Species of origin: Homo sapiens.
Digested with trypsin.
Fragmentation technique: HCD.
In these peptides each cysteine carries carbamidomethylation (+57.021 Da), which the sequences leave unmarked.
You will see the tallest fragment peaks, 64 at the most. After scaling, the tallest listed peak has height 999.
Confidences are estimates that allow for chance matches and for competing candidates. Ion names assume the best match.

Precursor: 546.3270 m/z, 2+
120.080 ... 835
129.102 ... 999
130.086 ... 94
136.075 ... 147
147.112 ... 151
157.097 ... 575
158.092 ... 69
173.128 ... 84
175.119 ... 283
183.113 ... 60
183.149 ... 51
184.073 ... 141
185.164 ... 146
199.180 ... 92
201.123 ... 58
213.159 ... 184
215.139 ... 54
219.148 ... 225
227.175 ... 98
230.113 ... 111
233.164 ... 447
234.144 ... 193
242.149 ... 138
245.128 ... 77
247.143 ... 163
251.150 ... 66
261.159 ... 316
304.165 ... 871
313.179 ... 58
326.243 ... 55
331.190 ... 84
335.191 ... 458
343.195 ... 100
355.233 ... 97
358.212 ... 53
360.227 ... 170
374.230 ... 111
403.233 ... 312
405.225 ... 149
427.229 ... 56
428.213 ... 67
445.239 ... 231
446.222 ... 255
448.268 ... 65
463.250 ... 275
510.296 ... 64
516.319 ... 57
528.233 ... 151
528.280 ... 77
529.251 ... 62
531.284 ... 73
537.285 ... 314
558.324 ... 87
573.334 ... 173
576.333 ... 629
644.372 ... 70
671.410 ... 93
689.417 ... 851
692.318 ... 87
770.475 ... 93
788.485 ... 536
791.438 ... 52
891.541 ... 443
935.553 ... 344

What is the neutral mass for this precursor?
The m/z less the proton mass (1.00728), all multiplied by 2, is 1090.639 Da.

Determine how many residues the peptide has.
It has 9 residues.

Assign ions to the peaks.
- 147.112: y(1) +K
- 234.144: y(2) +S
- 335.191: y(3) +T
- 463.250: y(4) +Q
- 576.333: y(5) +L
- 689.417: y(6) +L
- 788.485: y(7) +V
- 935.553: y(8) +F
- 157.097: b(1) +[Carbamyl]-L
- 304.165: b(2) +F
- 403.233: b(3) +V
- 516.319: b(4) +L
- 130.086: y(1)-NH3
- 445.239: y(4)-H2O
- 446.222: y(4)-NH3
- 558.324: y(5)-H2O
- 671.410: y(6)-H2O
- 770.475: y(7)-H2O
- 129.102: a(1)
- 185.164: int(VL-CO)
- 199.180: int(LL-CO)
- 213.159: int(VL)
- 219.148: int(FV-CO)
- 227.175: int(LL)
- 230.113: int(QT)
- 242.149: int(LQ)
- 247.143: int(FV)
- 326.243: int(VLL)
- 343.195: int(LQT)
- 355.233: int(LLQ)
- 360.227: int(FVL)
- 120.080: immonium F

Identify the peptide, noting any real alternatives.
[Carbamyl]-LFVLLQTSK, probability 99%